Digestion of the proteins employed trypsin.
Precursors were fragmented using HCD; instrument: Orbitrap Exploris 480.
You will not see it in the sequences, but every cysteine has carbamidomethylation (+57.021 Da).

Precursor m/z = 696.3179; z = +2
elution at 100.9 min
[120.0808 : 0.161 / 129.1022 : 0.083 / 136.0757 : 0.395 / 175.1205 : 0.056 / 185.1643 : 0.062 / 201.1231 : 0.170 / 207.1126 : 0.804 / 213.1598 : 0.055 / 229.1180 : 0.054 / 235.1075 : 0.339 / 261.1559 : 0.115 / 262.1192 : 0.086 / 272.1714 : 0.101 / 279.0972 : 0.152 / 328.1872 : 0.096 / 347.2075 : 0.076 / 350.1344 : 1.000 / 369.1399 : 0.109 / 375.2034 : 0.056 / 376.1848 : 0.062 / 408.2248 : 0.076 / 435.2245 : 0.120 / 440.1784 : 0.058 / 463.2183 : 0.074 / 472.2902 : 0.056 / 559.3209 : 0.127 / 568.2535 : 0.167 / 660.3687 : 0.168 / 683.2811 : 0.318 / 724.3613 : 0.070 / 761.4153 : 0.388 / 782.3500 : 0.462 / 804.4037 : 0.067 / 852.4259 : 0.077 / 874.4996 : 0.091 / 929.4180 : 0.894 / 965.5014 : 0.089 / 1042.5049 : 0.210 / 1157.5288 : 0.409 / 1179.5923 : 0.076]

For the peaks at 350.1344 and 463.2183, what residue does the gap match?
Between the peaks lies a gap of 113.0839, matching leucine or isoleucine (L/I), for which the residue mass is 113.0841.

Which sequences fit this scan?
AYDIFVDCFNK
Posterior probability: 0.99

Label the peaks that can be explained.
261.1559: y2, 408.2248: y3, 568.2535: y4, 683.2811: y5, 782.3500: y6, 929.4180: y7, 1042.5049: y8, 1157.5288: y9, 235.1075: b2, 350.1344: b3, 463.2183: b4, 129.1022: y1-H2O, 207.1126: a2, 435.2245: a4, 201.1231: internal DI-CO, 229.1180: internal DI, 279.0972: internal YD, 376.1848: internal DIF, 120.0808: imm(F), 136.0757: imm(Y)
Further peaks fit a co-eluting peptide: FGGLFSSSGQDQITTSSIPR, 3+, precursor 695.68. Ions: 175.1205: y1, 262.1192: b3, 272.1714: y2, 375.2034: b4, 472.2902: y4, 559.3209: y5, 660.3687: y6, 761.4153: y7, 874.4996: y8